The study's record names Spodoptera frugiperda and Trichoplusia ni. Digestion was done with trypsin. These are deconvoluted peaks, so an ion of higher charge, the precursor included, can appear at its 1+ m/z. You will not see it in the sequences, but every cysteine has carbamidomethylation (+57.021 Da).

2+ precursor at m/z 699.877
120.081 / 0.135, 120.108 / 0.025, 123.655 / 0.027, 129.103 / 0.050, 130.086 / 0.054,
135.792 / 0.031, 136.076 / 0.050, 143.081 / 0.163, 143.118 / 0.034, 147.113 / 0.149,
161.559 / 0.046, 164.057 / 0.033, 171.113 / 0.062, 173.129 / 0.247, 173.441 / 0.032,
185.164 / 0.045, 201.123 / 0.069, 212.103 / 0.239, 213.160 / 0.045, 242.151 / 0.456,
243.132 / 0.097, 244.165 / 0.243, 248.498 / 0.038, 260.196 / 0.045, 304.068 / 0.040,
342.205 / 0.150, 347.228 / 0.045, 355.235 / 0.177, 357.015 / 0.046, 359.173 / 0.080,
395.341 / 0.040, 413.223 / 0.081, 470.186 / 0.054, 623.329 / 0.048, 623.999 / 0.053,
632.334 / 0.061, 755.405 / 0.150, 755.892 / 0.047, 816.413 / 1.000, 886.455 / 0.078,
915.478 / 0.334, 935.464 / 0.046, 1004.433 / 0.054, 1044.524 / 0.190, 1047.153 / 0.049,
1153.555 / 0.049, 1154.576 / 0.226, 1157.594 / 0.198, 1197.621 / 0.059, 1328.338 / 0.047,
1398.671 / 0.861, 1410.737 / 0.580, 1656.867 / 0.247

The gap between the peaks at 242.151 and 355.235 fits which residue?
Gap of 113.084 observed, consistent with residue mass 113.084 for leucine or isoleucine (L/I).

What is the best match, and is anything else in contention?
[Carbamyl]-VVLEVPNEESLK (confidence 0.85); or something unlisted (confidence 0.15)

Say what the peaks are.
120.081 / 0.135 none, 120.108 / 0.025 none, 123.655 / 0.027 none, 129.103 / 0.050 y1-H2O+, 130.086 / 0.054 y1-NH3+,
135.792 / 0.031 none, 136.076 / 0.050 none, 143.081 / 0.163 b1+, 143.118 / 0.034 none, 147.113 / 0.149 y1+,
161.559 / 0.046 none, 164.057 / 0.033 none, 171.113 / 0.062 none, 173.129 / 0.247 none, 173.441 / 0.032 none,
185.164 / 0.045 none, 201.123 / 0.069 none, 212.103 / 0.239 none, 213.160 / 0.045 none, 242.151 / 0.456 b2+,
243.132 / 0.097 none, 244.165 / 0.243 none, 248.498 / 0.038 none, 260.196 / 0.045 y2+, 304.068 / 0.040 none,
342.205 / 0.150 none, 347.228 / 0.045 y3+, 355.235 / 0.177 b3+, 357.015 / 0.046 none, 359.173 / 0.080 none,
395.341 / 0.040 none, 413.223 / 0.081 none, 470.186 / 0.054 int. PNEE, 623.329 / 0.048 none, 623.999 / 0.053 none,
632.334 / 0.061 none, 755.405 / 0.150 none, 755.892 / 0.047 none, 816.413 / 1.000 y7+, 886.455 / 0.078 none,
915.478 / 0.334 y8+, 935.464 / 0.046 none, 1004.433 / 0.054 none, 1044.524 / 0.190 y9+, 1047.153 / 0.049 none,
1153.555 / 0.049 none, 1154.576 / 0.226 none, 1157.594 / 0.198 y10+, 1197.621 / 0.059 none, 1328.338 / 0.047 none,
1398.671 / 0.861 none, 1410.737 / 0.580 none, 1656.867 / 0.247 none

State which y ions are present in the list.
y1, y2, y3, y7, y8, y9 and y10.

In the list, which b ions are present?
b1, b2 and b3.

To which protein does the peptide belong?
peptidyl-tRNA hydrolase (SFRICE_021315, A0A2H1W082, Spodoptera frugiperda), residues 61 to 72; the same sequence is also encoded elsewhere (other genes: 2).

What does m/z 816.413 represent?
For m/z 816.413, the assignment is y7+: the last 7 residues (PNEESLK), charge 1+.